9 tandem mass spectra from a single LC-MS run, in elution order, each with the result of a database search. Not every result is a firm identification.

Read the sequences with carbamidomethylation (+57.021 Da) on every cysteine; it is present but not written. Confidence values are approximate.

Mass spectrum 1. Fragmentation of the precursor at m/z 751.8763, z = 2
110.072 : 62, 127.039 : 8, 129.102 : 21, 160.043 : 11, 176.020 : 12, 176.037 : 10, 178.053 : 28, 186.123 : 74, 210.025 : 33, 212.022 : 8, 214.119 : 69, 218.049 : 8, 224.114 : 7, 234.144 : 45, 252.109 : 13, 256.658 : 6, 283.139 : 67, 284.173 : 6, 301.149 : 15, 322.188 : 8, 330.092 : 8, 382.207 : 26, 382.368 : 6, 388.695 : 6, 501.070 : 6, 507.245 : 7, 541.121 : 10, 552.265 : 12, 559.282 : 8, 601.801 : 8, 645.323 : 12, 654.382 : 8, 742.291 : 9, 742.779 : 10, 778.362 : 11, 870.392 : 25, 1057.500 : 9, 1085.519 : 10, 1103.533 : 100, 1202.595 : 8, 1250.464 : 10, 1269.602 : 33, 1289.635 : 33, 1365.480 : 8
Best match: NVSVPIDRDTGN(deam)SK (prob. 0.90)
PTMs: deamidation on N12
Monoisotopic mass: 1501.7373 Da
Share of listed intensity explained: 62%
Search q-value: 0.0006
Stretches of unproven order: N1-V2, P5-D7, R8-D9, T10-N12, S13-K14
Annotated peaks:
ion	m/z
y10	1103.533
a2	186.123
b2	214.119
b3-H2O	283.139
y2	234.144
y12	1289.635
b12	1269.602
b4-H2O	382.207
y1-H2O	129.102
b3	301.149
y12²⁺	645.323
y10²⁺	552.265
y7	778.362
y10-H2O	1085.519
y11	1202.595
y11²⁺	601.801
y5	507.245

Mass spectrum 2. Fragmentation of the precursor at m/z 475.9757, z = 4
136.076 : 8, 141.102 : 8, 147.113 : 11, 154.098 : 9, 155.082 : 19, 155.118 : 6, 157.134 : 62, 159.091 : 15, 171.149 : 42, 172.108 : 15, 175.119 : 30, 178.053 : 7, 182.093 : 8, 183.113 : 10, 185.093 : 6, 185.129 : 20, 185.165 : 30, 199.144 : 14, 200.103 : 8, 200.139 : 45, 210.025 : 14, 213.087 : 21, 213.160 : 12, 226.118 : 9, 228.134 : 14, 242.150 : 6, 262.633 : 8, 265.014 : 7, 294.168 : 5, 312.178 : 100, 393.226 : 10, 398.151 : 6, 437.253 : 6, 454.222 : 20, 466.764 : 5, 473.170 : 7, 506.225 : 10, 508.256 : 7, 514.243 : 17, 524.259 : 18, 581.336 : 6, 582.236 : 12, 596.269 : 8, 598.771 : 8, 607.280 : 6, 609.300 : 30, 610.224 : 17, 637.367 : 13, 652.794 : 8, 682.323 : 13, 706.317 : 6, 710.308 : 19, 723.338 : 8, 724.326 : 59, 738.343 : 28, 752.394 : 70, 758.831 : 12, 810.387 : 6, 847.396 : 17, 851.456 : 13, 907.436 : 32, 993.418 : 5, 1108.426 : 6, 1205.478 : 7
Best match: ALQAPDMEHPQGTPDHR picked at isotope +1 (prob. 0.99)
PTMs: none
Monoisotopic mass: 1898.8693 Da
Share of listed intensity explained: 37%
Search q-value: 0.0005
Stretches of unproven order: A1-L2, Q3-A4, M7-H9, G12-T13, P14-D15
Annotated peaks:
ion	m/z
y2	312.178
a2	157.134
y8	907.436
y1	175.119
b2	185.129
y8²⁺	454.222
y12²⁺	710.308
y4	524.259
y9-NH3²⁺	514.243
y6	682.323
y13²⁺	758.831
y13³⁺	506.225
y4²⁺	262.633
y11²⁺	652.794
int PQGTPD	596.269
int PDME	473.170
y7	810.387
int MEH	398.151
y2-H2O	294.168

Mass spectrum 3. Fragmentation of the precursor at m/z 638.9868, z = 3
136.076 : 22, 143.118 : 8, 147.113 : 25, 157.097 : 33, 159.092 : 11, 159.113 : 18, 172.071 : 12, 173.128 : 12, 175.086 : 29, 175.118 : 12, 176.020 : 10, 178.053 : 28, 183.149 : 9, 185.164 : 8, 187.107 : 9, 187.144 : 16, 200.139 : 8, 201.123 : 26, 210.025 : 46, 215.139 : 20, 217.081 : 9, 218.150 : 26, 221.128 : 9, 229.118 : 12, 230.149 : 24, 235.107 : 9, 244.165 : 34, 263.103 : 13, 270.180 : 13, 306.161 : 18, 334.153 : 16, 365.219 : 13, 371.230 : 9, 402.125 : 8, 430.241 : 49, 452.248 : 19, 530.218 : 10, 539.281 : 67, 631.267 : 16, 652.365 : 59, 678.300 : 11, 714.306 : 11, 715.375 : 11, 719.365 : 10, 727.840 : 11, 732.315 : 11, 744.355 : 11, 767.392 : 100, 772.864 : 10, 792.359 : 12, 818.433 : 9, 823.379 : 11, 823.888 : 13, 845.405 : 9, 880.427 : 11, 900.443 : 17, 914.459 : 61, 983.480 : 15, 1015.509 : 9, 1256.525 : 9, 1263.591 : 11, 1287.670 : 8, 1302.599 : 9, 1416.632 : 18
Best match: GVITKN(deam)GNDTFDISSFAK (prob. 0.70) / GVITKNGN(deam)DTFDISSFAK (prob. 0.25)
These differ only in where the modification sits.
Annotated peaks (first sequence):
ion	m/z
y7	767.392
y5	539.281
y8	914.459
y6	652.365
b2	157.097
y2	218.150
y2-NH3	201.123
y1	147.113
int TK	230.149
int IT	215.139
y4	452.248
y13	1416.632
b9	900.443
int IT-CO	187.144
b10-H2O	983.480
int FD	263.103
b3	270.180
y15²⁺ isotope	823.888
y3	365.219
int DI	229.118
int GN	172.071
y15²⁺	823.379
b12	1263.591
y14²⁺	772.864
int DT	217.081
y9	1015.509
b4	371.230
int SF	235.107
int N(deam)GND	402.125
y2-H2O	200.139

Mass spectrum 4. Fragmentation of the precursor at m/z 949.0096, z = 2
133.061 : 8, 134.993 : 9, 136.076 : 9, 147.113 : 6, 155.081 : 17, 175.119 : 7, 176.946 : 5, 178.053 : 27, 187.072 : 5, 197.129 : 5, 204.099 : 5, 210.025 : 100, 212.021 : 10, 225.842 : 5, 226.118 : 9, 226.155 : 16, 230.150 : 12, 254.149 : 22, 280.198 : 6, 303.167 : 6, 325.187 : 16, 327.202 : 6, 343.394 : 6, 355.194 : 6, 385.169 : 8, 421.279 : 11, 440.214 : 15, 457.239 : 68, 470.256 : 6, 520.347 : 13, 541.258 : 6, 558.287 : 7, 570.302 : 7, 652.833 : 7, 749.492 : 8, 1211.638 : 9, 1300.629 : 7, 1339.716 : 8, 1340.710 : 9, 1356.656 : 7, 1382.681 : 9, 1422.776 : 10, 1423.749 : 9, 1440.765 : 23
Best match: TKPPLIVSETLCTPGVAN (prob. 0.90)
PTMs: only the fixed ones
Monoisotopic mass: 1896.0026 Da
Share of listed intensity explained: 48%
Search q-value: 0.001
Stretches of unproven order: T1-K2, P4-V7, S8-C12, P14-G15
Annotated peaks:
ion	m/z
y5	457.239
b13	1440.765
int PGV	254.149
int PGVA	325.187
y5-NH3	440.214
int PPLIV	520.347
b2	230.150
int PPLI	421.279
b13-H2O	1422.776
b12 isotope	1340.710
b13-NH3	1423.749
b12	1339.716
b7	749.492
y1	133.061
y6	558.287
int TPGV	355.194
y6-NH3	541.258
y3	303.167
b3	327.202
y2	204.099
y2-NH3	187.072

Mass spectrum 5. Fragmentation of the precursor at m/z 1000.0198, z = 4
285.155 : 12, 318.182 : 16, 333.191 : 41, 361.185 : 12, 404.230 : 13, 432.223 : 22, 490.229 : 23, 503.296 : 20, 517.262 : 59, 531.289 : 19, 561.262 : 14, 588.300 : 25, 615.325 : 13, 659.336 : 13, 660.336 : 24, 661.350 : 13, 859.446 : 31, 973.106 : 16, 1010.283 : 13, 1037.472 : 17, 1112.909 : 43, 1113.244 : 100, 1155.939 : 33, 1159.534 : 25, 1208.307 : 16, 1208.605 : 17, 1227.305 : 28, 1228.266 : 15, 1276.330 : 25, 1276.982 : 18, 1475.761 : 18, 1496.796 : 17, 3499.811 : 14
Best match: VAFGGVEPVVSQPPRQPDRINEQPGPSNALSLAAPEGSK picked at isotope +1 (prob. 0.45) / VAFGGVEPVVSQPPRQPDRINEQPGPSN(deam)ALSLAAPEGSK (prob. 0.05)
The 1 Da shift has two readings: isotope or deamidation.
Annotated peaks (first sequence):
ion	m/z
b32³⁺	1113.244
y5	517.262
y32³⁺	1112.909
y33³⁺	1155.939
y9	859.446
y6	588.300
b7	660.336
b5	432.223
a6	503.296
b6	531.289
b3	318.182
y7	659.336
a5	404.230
int FGGV	361.185

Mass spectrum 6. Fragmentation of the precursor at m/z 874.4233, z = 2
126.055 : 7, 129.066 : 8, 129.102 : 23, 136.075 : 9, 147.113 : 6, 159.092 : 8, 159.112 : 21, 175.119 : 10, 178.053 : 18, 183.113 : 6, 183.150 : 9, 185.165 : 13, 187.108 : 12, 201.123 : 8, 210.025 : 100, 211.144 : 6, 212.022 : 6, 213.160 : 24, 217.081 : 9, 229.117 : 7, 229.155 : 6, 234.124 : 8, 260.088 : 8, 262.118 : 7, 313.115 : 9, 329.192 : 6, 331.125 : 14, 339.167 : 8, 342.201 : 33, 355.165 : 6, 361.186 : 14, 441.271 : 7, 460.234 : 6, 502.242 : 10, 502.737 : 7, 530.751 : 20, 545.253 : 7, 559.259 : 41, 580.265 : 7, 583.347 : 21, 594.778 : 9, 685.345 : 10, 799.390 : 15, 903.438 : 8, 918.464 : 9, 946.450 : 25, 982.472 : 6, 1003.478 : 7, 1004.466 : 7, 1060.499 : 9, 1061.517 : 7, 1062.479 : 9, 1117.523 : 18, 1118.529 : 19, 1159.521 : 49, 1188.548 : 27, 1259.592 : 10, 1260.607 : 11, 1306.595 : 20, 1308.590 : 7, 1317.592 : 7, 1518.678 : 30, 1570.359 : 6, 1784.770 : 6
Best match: LVEVFPDCEVVMGPR picked at isotope +1 (prob. 0.90)
PTMs: only the fixed ones
Monoisotopic mass: 1745.8481 Da
Share of listed intensity explained: 24%
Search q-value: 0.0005
Stretches of unproven order: L1-V2, D7-V10, G13-P14
Annotated peaks:
ion	m/z
y10	1159.521
b3	342.201
b10	1188.548
b2	213.160
y11	1306.595
a2	185.165
y1	175.119
y9	1062.479
y10²⁺	580.265
b4	441.271
y3	329.192
y4	460.234

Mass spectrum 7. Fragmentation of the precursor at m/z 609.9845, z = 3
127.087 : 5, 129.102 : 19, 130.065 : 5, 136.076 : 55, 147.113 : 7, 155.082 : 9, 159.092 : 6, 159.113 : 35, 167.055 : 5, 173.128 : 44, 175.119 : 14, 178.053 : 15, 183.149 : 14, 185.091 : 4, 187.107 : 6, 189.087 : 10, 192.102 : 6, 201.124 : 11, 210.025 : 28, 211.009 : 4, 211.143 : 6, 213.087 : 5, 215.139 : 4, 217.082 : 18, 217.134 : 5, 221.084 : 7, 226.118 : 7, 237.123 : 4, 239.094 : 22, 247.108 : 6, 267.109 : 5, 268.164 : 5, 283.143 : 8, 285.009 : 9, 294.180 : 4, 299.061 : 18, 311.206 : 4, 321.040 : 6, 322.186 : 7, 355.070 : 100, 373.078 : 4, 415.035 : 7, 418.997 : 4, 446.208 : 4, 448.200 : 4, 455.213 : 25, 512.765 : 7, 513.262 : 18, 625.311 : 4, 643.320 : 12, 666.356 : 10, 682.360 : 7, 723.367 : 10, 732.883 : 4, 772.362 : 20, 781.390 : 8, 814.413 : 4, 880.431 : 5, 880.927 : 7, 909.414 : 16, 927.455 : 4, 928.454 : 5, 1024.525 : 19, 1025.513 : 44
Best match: SLYTAGPLPFN(deam)SKEFR (prob. 0.98)
PTMs: deamidation on N11
Monoisotopic mass: 1826.9203 Da
Share of listed intensity explained: 30%
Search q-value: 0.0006
Stretches of unproven order: S1-L2, A5-L8, S12-K13
Annotated peaks:
ion	m/z
imm Y	136.076
y8	1025.513
a2	173.128
y8²⁺	513.262
y1	175.119
b2	201.124
y5	666.356
y6	781.390
y12²⁺	682.360
y2	322.186
y3²⁺	226.118
y7	928.454
int GPL	268.164
y14²⁺	814.413
y13²⁺	732.883

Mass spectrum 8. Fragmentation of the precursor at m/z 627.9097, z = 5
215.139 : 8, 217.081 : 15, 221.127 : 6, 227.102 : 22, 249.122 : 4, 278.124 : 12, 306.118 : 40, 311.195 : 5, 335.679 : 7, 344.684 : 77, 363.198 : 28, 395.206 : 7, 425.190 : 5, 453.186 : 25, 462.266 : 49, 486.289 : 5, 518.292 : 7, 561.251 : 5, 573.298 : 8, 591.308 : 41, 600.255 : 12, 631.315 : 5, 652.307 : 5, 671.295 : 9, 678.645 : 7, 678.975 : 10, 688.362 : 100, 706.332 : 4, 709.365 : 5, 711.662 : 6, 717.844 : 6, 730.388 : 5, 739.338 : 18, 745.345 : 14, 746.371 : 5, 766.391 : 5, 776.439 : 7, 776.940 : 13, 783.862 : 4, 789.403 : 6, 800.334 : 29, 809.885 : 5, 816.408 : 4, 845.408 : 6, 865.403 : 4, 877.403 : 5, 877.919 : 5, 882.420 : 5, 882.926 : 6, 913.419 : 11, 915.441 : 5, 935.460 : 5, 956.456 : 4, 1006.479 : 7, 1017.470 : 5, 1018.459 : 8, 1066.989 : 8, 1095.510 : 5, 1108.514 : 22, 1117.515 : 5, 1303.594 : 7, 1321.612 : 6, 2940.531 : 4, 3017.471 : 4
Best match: AN(-nh3)HFFAELPDKDLHHYDVTITPEVTSR (prob. 0.70)
Annotated peaks:
ion	m/z
y6	688.362
y6²⁺	344.684
y4	462.266
y5	591.308
b3	306.118
b7	800.334
y3	363.198
b4	453.186
b19-H2O²⁺	1108.514
int PE	227.102
b19³⁺	745.345
b5	600.255
a3	278.124
b8	913.419
b17³⁺ isotope	678.975
b6	671.295
y5-H2O	573.298
int TI	215.139
b18²⁺	1066.989
y7²⁺	395.206
y6-H2O²⁺	335.679
b17³⁺	678.645
y7	789.403
b18³⁺	711.662
b19²⁺	1117.515
a4	425.190
b14²⁺	809.885

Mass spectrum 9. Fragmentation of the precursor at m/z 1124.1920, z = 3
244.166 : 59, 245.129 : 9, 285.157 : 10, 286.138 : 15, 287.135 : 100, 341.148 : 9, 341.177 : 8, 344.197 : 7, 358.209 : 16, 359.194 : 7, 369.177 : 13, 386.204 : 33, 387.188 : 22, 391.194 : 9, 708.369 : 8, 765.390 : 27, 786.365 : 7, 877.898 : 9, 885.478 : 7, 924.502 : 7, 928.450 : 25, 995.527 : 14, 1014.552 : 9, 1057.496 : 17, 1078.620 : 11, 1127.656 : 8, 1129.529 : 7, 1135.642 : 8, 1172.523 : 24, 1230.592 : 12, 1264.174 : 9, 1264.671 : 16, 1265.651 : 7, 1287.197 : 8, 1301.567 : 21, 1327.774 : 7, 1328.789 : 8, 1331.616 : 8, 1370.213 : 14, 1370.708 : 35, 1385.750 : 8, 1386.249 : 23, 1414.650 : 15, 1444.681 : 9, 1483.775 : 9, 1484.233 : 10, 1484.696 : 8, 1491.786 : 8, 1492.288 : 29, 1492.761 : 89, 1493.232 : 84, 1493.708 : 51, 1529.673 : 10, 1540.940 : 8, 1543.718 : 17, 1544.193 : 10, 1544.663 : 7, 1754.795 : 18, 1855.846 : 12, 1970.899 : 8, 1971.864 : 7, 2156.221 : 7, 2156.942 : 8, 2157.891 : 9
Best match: N(deam)GITPFVTVFHWDTPQDLEDEYGGFLSER (prob. 0.50) / NGITPFVTVFHWDTPQDLEDEYGGFLSER picked at isotope +1 (prob. 0.05)
The 1 Da shift has two readings: isotope or deamidation.
Annotated peaks (first sequence):
ion	m/z
y2-NH3	287.135
y7	765.390
y8	928.450
y10	1172.523
b4	387.188
y11	1301.567
y15	1754.795
y9	1057.496
y12	1414.650
b3	286.138
b4-H2O	369.177
y16	1855.846
y13	1529.673
int PQD	341.148
y15²⁺	877.898
y3	391.194
y6	708.369
y18	2156.942
a4	359.194
int PFV	344.197

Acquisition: Organism(s): Arabidopsis thaliana. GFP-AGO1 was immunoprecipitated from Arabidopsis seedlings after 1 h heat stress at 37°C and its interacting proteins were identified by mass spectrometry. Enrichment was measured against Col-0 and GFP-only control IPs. Conditions of this sample: material: seedlings, GFP immunoprecipitate. The peptides come from proteins digested with trypsin. The instrument in this experiment was Q Exactive Plus.